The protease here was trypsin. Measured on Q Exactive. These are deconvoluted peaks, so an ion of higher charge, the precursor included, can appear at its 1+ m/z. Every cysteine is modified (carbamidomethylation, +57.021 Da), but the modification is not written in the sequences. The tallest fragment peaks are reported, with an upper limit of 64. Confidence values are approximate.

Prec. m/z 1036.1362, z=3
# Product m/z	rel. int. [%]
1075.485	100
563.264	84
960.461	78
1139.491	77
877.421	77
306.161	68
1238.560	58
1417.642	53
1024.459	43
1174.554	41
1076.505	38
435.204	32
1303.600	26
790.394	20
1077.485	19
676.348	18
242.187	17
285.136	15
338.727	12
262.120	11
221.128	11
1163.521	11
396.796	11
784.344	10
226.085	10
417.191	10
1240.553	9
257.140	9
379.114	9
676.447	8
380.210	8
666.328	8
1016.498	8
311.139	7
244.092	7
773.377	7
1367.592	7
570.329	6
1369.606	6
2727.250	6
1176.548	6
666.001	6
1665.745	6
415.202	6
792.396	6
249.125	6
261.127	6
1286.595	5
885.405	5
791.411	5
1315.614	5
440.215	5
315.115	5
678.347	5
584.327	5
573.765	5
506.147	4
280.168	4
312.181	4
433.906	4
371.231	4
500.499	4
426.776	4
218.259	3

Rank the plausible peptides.
* LKEAQNTCAM(ox)LTTFNEVDM(ox)SNIQEMR (prob. 99%)

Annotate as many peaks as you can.
221.13 (internal-TF-CO), 226.09 (internal-NE-H2O), 242.19 (b2), 244.09 (internal-NE), 249.13 (internal-TF), 261.13 (internal-M(ox)L), 262.12 (internal-FN), 306.16 (y2), 371.23 (b3), 379.11 (internal-CAM(ox)), 417.19 (y3-H2O), 435.20 (y3), 563.26 (y4), 570.33 (b5), 676.35 (y5), 790.39 (y6), 877.42 (y7), 960.46 (y8-CH4SO), 1016.50 (b9), 1024.46 (y8), 1075.49 (y9-CH4SO), 1139.49 (y9), 1163.52 (b10), 1174.55 (y10-CH4SO), 1238.56 (y10), 1303.60 (y11-CH4SO), 1367.59 (y11), 1417.64 (y12-CH4SO)

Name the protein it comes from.
Dihydrolipoyllysine-residue succinyltransferase component of 2-oxoglutarate dehydrogenase complex, mitochondrial (Dlst, Q9D2G2), residues 239 to 264.

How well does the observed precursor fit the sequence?
m/z (calc) = 1036.1365; error = -0.2 ppm.

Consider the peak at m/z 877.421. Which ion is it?
What appears at m/z 877.421 is y7, namely the last 7 residues (SNIQEMR), charge 1+.